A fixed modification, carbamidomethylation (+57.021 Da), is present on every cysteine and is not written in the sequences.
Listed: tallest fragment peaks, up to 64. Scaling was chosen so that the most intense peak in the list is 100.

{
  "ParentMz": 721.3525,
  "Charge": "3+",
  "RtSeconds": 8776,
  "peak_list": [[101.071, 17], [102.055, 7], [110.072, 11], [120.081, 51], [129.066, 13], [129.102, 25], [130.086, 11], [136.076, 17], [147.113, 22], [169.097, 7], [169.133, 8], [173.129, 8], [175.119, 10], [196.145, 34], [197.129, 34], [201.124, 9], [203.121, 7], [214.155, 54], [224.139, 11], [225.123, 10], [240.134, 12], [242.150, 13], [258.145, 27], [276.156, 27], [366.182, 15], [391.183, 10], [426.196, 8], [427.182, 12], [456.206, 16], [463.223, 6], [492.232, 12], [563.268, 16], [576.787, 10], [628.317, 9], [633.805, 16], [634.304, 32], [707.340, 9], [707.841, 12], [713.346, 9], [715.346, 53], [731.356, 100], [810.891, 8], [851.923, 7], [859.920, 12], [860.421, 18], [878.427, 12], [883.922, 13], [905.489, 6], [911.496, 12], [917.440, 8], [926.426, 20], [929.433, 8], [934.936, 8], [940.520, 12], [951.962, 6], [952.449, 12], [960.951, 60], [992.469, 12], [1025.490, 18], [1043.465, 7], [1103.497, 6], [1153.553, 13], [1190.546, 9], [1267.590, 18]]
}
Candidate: QISDVERDVQNFPAATDEK
Posterior probability: 0.99
Competing matches: nothing close
PTMs: none | Formula: C91H144N26O35 | Monoisotopic mass: 2161.0287 Da | Precursor error: +3.2 ppm | Matched intensity: 78% | Backbone bonds with an ion: 12 of 18 | Taxon: Homo sapiens | Order not shown by the fragments: Q1-I2, V5-Q10
Peak assignments: 101.071 a1, 102.055 immonium E, 120.081 immonium F, 129.102 y1-H2O, 130.086 y1-NH3, 147.113 y1, 169.097 internal-PA, 173.129 internal-IS-CO, 201.124 internal-IS, 214.155 a2, 224.139 b2-H2O, 225.123 b2-NH3, 240.134 internal-PAA, 242.150 b2, 258.145 y2-H2O, 276.156 y2, 366.182 y7^2+, 391.183 y3, 426.196 b4-H2O, 427.182 b4-NH3, 456.206 internal-PAATD, 463.223 b8-H2O^2+, 492.232 y4, 563.268 y5, 576.787 b10-H2O^2+, 633.805 b11-H2O^2+, 634.304 y6, 707.340 b12-H2O^2+, 707.841 b12-H2O^2+ M+1, 713.346 y7-H2O, 715.346 p-H2O^3+, 731.356 y7, 859.920 y15^2+, 860.421 y8-H2O, 878.427 y8, 917.440 y16^2+, 926.426 b8-NH3, 934.936 b17-H2O^2+, 960.951 y17^2+, 992.469 y9, 1025.490 b9-NH3, 1103.497 y10-NH3, 1153.553 b10-NH3, 1267.590 b11-NH3

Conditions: Species: Homo sapiens. Conditions of this sample: material: cell line; strain: SNU119. The enzyme used for digestion was trypsin. Dissociation method: HCD.